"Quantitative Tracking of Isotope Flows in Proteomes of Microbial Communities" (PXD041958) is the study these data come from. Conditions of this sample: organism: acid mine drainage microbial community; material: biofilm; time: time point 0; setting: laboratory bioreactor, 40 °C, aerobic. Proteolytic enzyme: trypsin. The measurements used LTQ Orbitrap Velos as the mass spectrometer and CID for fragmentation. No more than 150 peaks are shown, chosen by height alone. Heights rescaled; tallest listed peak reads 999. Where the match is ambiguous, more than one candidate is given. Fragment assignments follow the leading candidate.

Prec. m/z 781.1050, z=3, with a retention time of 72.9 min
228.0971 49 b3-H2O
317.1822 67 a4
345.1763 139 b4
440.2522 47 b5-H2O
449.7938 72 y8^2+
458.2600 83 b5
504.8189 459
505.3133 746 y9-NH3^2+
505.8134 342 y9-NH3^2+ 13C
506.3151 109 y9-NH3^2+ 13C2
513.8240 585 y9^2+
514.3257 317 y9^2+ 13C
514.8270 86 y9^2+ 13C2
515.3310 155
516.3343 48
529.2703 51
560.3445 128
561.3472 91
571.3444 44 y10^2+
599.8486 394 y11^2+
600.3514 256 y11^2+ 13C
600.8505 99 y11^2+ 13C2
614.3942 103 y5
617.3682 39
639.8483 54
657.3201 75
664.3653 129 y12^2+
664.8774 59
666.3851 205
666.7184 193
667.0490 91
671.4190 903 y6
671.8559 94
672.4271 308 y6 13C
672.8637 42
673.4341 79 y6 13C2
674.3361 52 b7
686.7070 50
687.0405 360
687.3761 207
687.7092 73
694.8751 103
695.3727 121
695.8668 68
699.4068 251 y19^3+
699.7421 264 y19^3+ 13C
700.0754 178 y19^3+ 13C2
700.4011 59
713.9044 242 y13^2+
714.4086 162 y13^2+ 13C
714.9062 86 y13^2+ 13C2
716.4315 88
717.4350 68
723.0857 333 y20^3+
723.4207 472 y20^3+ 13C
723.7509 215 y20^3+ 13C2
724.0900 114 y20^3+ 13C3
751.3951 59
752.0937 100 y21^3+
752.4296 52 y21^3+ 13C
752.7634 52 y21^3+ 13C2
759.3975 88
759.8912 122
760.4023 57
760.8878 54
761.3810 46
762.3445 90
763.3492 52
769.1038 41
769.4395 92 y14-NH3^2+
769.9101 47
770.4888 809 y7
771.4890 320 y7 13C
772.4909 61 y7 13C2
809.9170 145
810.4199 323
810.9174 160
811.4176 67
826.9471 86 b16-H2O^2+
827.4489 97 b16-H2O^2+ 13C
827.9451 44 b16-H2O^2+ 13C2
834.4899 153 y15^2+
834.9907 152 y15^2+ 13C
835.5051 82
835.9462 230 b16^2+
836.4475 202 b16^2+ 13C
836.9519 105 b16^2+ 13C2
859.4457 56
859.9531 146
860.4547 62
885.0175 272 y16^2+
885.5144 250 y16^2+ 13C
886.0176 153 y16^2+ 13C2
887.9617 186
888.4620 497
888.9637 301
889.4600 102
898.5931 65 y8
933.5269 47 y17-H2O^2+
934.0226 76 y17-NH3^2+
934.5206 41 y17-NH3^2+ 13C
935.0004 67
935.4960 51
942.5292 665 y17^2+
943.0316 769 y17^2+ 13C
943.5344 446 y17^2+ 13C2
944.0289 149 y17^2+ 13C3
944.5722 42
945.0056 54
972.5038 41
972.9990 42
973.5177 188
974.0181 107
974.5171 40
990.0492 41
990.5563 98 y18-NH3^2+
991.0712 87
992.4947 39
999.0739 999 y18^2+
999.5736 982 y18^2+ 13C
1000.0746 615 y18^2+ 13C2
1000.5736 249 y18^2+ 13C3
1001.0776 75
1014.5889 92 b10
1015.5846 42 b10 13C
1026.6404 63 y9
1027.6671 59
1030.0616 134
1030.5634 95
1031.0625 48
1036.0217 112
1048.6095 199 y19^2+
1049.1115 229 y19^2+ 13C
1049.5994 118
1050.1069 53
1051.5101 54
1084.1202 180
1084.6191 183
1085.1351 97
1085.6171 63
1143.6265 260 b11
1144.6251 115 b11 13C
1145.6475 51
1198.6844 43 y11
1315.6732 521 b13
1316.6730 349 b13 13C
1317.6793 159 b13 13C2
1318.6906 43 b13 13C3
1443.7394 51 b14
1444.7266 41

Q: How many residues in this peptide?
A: Number of residues: 22.

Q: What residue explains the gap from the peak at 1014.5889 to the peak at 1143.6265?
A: The distance between the peaks is 129.0376, which fits the residue mass of glutamate (E), 129.0426.

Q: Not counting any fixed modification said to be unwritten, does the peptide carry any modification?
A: No modification to report.

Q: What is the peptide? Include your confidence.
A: SSAVLDTLKVEGDQKVGVNIIR (99%)